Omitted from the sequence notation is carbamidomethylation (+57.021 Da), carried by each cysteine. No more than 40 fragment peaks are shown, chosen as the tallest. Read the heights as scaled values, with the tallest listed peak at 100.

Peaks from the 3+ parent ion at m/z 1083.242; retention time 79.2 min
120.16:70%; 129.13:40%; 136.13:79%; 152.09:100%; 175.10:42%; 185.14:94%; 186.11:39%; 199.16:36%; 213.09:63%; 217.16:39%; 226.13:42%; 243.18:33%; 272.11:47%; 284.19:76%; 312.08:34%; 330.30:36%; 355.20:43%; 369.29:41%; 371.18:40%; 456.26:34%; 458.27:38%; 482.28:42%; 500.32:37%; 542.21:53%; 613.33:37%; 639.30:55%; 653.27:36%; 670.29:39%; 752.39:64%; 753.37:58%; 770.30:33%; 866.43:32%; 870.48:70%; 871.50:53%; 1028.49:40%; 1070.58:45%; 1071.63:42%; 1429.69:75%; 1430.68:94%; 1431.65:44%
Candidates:
1. VIN[Deamidated]GVVELPKDQAVLIEPFDTVTVQGFYR (toss-up)
Precursor neutral mass: 3246.704 Da
Peak assignments: immonium F at 120.16 | immonium Y at 136.13 | y1 at 175.10 | a2 at 185.14 | b2 at 213.09 | y4 at 542.21 | y5 at 670.29 | y7 at 870.48 | y9 at 1070.58 | y12 at 1429.69

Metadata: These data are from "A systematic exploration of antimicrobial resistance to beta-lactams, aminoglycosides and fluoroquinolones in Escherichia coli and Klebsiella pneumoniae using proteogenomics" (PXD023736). The sample analysed here came from Escherichia coli. Recorded for this sample: material: cell pellet; medium: Mueller-Hinton II broth; time: overnight culture. Digest: trypsin. Run on Orbitrap Fusion Lumos, fragmented with HCD. Low-resolution MS/MS; allow 0.5 m/z on fragment masses.